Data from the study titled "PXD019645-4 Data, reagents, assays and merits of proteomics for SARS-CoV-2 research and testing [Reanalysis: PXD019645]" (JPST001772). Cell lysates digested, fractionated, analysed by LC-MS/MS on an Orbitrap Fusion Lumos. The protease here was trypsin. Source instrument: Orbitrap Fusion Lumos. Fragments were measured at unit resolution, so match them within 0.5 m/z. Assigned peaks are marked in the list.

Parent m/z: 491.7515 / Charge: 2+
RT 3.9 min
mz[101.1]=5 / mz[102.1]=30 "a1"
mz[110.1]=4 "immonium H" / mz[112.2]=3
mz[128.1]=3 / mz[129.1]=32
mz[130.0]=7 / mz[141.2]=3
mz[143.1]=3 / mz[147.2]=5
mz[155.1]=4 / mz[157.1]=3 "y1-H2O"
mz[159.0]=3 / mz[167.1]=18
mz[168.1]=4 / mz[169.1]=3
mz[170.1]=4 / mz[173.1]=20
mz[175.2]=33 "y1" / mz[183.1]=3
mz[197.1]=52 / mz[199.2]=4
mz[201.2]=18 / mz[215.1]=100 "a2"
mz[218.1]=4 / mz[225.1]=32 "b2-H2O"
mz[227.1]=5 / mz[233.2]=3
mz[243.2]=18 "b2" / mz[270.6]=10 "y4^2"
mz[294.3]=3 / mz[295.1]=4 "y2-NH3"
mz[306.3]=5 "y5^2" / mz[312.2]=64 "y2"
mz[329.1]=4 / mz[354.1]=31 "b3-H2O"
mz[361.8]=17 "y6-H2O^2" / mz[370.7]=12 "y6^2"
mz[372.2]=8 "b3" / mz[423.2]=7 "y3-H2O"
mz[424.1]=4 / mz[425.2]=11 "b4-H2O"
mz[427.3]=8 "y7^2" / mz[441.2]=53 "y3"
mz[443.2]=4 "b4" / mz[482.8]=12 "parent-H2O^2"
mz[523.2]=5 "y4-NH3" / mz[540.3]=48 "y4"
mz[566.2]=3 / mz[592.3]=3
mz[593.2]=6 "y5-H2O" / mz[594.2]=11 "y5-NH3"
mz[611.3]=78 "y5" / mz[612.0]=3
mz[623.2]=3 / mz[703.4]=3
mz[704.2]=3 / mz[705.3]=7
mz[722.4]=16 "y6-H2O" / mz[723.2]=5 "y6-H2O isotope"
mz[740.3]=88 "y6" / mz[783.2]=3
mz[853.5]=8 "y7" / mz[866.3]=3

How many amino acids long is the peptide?
It has 8 residues.

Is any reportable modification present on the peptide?
No, nothing to report.

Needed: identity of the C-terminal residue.
Arginine, symbol R.

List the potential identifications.
ELEAVEHR
Est. probability: 99%